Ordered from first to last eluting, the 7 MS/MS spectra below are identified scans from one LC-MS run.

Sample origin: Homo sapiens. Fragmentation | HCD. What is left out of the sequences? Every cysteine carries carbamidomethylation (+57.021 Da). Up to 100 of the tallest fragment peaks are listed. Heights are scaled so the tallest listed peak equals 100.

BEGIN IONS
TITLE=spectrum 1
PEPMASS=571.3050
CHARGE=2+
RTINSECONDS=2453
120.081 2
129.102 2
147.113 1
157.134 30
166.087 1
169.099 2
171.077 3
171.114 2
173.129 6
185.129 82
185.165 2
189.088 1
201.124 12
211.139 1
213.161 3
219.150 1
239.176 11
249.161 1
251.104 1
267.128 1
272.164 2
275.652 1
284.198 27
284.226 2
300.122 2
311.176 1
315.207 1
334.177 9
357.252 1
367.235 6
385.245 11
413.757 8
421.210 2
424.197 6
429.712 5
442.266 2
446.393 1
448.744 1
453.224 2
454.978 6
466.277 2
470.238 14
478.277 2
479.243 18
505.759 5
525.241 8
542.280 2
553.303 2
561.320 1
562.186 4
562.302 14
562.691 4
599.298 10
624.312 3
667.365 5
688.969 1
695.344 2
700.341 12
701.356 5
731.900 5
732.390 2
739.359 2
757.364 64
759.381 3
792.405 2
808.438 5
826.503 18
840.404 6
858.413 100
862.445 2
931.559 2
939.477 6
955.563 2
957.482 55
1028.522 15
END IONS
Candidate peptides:
1. IAVTGTGAHPAF [confident, 99%]
PTMs: none | Precursor mass error: +2.4 ppm | Backbone bonds with an ion: 9 of 11 | Order not shown by the fragments: A8-H9, P10-A11
Peak assignments:
* 166.087 = y1+
* 334.177 = y3+
* 542.280 = y5+
* 599.298 = y6+
* 700.341 = y7+
* 757.364 = y8+
* 858.413 = y9+
* 429.712 = y9++
* 957.482 = y10+
* 479.243 = y10++
* 1028.522 = y11+
* 185.129 = b2+
* 284.198 = b3+
* 385.245 = b4+
* 442.266 = b5+
* 808.438 = b9+
* 453.224 = y4-H2O+
* 739.359 = y8-H2O+
* 840.404 = y9-H2O+
* 939.477 = y10-H2O+
* 470.238 = y10-H2O++
* 505.759 = y11-H2O++
* 367.235 = b4-H2O+
* 157.134 = a2+
* 357.252 = a4+
* 562.302 = prec-H2O++
* 169.099 = internal-PA
* 171.114 = internal-AV
* 173.129 = internal-VT-CO
* 201.124 = internal-VT
* 272.164 = internal-AVT
* 120.081 = immonium F

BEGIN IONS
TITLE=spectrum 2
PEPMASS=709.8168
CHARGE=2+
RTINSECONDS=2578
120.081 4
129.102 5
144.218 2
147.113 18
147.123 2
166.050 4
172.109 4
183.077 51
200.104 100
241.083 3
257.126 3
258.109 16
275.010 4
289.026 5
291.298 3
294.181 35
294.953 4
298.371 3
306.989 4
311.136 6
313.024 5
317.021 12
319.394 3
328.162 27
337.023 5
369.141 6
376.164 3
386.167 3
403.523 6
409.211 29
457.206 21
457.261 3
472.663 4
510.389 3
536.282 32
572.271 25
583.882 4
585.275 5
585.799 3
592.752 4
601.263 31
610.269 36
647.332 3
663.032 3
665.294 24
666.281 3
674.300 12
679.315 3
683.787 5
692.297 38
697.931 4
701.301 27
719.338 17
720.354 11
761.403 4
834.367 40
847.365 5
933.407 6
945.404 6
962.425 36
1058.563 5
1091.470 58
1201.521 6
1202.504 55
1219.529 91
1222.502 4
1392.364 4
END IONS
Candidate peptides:
1. AQQEQDFYDFK [confident, 99%]
PTMs: none | Precursor mass error: +2.8 ppm | Backbone bonds with an ion: 10 of 10 | Order not shown by the fragments: none
Peak assignments:
* 147.113 = y1+
* 294.181 = y2+
* 409.211 = y3+
* 572.271 = y4+
* 719.338 = y5+
* 834.367 = y6+
* 962.425 = y7+
* 1091.470 = y8+
* 1219.529 = y9+
* 610.269 = y9++
* 674.300 = y10++
* 200.104 = b2+
* 328.162 = b3+
* 457.206 = b4+
* 847.365 = b7+
* 129.102 = y1-H2O+
* 945.404 = y7-NH3+
* 1201.521 = y9-H2O+
* 1202.504 = y9-NH3+
* 601.263 = y9-H2O++
* 665.294 = y10-H2O++
* 183.077 = b2-NH3+
* 311.136 = b3-NH3+
* 172.109 = a2+
* 701.301 = prec-NH3++
* 257.126 = internal-QQ
* 258.109 = internal-QE
* 386.167 = internal-QQE
* 120.081 = immonium F

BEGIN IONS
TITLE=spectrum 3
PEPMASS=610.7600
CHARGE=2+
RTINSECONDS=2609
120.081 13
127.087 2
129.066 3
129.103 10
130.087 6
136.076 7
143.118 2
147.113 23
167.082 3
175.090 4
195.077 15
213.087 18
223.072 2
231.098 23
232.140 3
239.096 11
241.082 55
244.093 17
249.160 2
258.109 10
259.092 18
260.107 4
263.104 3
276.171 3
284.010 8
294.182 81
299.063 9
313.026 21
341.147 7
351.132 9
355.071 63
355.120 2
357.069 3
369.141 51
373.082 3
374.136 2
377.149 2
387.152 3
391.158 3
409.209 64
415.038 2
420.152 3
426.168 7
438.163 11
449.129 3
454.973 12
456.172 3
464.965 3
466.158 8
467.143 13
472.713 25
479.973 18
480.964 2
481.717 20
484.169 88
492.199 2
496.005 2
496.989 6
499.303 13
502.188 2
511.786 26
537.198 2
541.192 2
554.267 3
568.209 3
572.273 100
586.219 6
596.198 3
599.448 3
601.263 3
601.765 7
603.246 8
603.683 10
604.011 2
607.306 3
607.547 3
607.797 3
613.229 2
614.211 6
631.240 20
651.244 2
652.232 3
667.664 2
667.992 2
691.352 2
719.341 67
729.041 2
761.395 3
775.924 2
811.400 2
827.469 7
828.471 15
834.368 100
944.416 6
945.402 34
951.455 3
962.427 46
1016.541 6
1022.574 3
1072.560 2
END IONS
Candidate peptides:
1. Q[Deamidated]EQDFYDFK [confident, 99%]
PTMs: deamidation on Q1 | Precursor mass error: +1.7 ppm | Backbone bonds with an ion: 7 of 8 | Order not shown by the fragments: Q1-E2
Peak assignments:
* 147.113 = y1+
* 294.182 = y2+
* 409.209 = y3+
* 572.273 = y4+
* 719.341 = y5+
* 834.368 = y6+
* 962.427 = y7+
* 481.717 = y7++
* 259.092 = b2+
* 387.152 = b3+
* 129.103 = y1-H2O+
* 130.087 = y1-NH3+
* 276.171 = y2-H2O+
* 554.267 = y4-H2O+
* 944.416 = y7-H2O+
* 945.402 = y7-NH3+
* 472.713 = y7-H2O++
* 241.082 = b2-H2O+
* 369.141 = b3-H2O+
* 484.169 = b4-H2O+
* 631.240 = b5-H2O+
* 231.098 = a2+
* 244.093 = internal-QD
* 258.109 = internal-EQ
* 263.104 = internal-DF
* 426.168 = internal-DFY
* 541.192 = internal-DFYD
* 120.081 = immonium F
* 136.076 = immonium Y

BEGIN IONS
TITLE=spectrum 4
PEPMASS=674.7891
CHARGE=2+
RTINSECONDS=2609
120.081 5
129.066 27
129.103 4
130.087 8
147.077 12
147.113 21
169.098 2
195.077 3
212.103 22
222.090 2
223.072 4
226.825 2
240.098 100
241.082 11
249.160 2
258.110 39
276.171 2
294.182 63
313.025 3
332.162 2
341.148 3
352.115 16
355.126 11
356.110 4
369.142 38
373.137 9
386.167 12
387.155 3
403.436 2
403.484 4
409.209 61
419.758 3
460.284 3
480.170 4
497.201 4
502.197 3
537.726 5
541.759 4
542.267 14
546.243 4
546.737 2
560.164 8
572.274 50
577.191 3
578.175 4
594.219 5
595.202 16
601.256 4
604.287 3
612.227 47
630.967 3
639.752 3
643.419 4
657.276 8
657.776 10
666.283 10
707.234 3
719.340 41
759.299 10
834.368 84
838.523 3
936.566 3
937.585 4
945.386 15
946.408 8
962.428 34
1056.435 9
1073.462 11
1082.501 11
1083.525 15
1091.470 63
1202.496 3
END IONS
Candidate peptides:
1. Q[Deamidated]QEQDFYDFK [fairly confident, 90%]
2. QQ[Deamidated]EQDFYDFK [doubtful, 5%]
PTMs: deamidation on Q1 | Precursor mass error: +1.3 ppm | Backbone bonds with an ion: 8 of 9 | Order not shown by the fragments: Q1-Q2
Peak assignments, assuming the first:
* 147.113 = y1+
* 294.182 = y2+
* 409.209 = y3+
* 572.274 = y4+
* 719.340 = y5+
* 834.368 = y6+
* 962.428 = y7+
* 1091.470 = y8+
* 546.243 = y8++
* 258.110 = b2+
* 387.155 = b3+
* 129.103 = y1-H2O+
* 130.087 = y1-NH3+
* 276.171 = y2-H2O+
* 1073.462 = y8-H2O+
* 537.726 = y8-NH3++
* 1202.496 = y9-NH3+
* 240.098 = b2-H2O+
* 241.082 = b2-NH3+
* 369.142 = b3-H2O+
* 497.201 = b4-H2O+
* 612.227 = b5-H2O+
* 759.299 = b6-H2O+
* 666.283 = prec-NH3++
* 355.126 = internal-EQD-H2O
* 373.137 = internal-EQD
* 386.167 = internal-QEQ
* 120.081 = immonium F

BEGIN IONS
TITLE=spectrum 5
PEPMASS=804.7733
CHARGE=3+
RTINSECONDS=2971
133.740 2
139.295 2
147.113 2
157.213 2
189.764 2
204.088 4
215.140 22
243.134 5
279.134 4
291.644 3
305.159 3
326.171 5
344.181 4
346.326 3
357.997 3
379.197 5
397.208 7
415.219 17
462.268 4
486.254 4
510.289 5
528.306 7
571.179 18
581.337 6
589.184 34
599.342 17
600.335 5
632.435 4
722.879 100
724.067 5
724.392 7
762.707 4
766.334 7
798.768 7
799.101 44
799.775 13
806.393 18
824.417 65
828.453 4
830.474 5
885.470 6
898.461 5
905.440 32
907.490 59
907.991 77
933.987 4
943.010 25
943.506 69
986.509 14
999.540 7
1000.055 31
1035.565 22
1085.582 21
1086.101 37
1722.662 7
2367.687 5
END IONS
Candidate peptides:
1. LQ[Deamidated]TAIAEAEQRGELALKDAQKK [fairly confident, 90%]
PTMs: deamidation on Q2 | Precursor mass error: -1.6 ppm | Backbone bonds with an ion: 6 of 21 | Order not shown by the fragments: L1-Q2, E7-K21
Peak assignments:
* 147.113 = y1+
* 907.490 = y16++
* 943.010 = y17++
* 999.540 = y18++
* 1085.582 = y20++
* 724.067 = y20+++
* 243.134 = b2+
* 344.181 = b3+
* 415.219 = b4+
* 528.306 = b5+
* 599.342 = b6+
* 326.171 = b3-H2O+
* 397.208 = b4-H2O+
* 510.289 = b5-H2O+
* 581.337 = b6-H2O+
* 215.140 = a2+
* 798.768 = prec-H2O+++
* 799.101 = prec-NH3+++
* 907.991 = y16++ iso1

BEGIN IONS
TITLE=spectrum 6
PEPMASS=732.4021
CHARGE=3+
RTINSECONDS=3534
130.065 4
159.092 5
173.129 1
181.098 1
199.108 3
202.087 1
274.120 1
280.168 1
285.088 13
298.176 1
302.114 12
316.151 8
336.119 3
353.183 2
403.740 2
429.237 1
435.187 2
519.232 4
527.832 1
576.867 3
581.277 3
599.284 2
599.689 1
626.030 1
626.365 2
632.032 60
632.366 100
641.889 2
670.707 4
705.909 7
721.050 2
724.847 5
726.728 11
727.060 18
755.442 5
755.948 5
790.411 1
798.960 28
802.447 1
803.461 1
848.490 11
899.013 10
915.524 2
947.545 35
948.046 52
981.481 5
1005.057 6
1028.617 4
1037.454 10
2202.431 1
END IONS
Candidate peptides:
1. WDPTVSVEEVRPQITALVR [fairly confident, 90%]
PTMs: none | Precursor mass error: +4.5 ppm | Backbone bonds with an ion: 8 of 18 | Order not shown by the fragments: V10-R19
Peak assignments:
* 576.867 = y10++
* 705.909 = y12++
* 755.442 = y13++
* 798.960 = y14++
* 848.490 = y15++
* 899.013 = y16++
* 947.545 = y17++
* 632.032 = y17+++
* 1005.057 = y18++
* 302.114 = b2+
* 599.284 = b5+
* 581.277 = b5-H2O+
* 274.120 = a2+
* 726.728 = prec-NH3+++
* 280.168 = internal-PTV-H2O
* 298.176 = internal-PTV
* 316.151 = internal-SVE
* 159.092 = immonium W
* 632.366 = y17+++ iso1
* 727.060 = prec-NH3+++ iso1
* 755.948 = y13++ iso1
* 948.046 = y17++ iso1

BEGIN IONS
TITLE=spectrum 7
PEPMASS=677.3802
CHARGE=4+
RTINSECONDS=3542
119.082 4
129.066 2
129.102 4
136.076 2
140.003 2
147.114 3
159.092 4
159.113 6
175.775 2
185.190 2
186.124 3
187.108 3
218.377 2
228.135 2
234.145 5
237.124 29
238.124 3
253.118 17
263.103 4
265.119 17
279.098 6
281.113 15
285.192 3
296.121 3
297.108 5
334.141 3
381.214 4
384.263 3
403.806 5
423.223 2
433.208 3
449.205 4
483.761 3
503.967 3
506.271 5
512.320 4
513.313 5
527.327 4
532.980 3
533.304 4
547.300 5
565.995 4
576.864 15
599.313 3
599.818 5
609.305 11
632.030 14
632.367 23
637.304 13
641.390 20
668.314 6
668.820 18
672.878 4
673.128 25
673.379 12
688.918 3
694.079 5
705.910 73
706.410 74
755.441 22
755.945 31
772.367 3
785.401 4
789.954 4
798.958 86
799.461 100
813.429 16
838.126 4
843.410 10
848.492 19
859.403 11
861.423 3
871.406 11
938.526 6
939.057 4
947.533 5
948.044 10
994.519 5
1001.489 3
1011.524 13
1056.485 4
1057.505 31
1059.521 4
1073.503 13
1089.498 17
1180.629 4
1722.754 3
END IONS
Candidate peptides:
1. GKVVGAWDPTVSVEEVRPQITALVR [confident, 99%]
PTMs: none | Precursor mass error: +1.9 ppm | Backbone bonds with an ion: 12 of 24 | Order not shown by the fragments: G1-K2, G5-A6, W7-D8, P9-T10, R17-R25
Peak assignments:
* 527.327 = y9++
* 576.864 = y10++
* 641.390 = y11++
* 705.910 = y12++
* 755.441 = y13++
* 503.967 = y13+++
* 798.958 = y14++
* 532.980 = y14+++
* 848.492 = y15++
* 565.995 = y15+++
* 947.533 = y17++
* 632.030 = y17+++
* 186.124 = b2+
* 285.192 = b3+
* 384.263 = b4+
* 512.320 = b6+
* 813.429 = b8+
* 1011.524 = b10+
* 506.271 = b10++
* 599.313 = b12++
* 789.954 = y14-H2O++
* 938.526 = y17-H2O++
* 994.519 = b10-NH3+
* 672.878 = prec-H2O++++
* 673.128 = prec-NH3++++
* 228.135 = internal-VGA
* 159.092 = immonium W
* 632.367 = y17+++ iso1
* 673.379 = prec-NH3++++ iso1
* 706.410 = y12++ iso1
* 755.945 = y13++ iso1
* 799.461 = y14++ iso1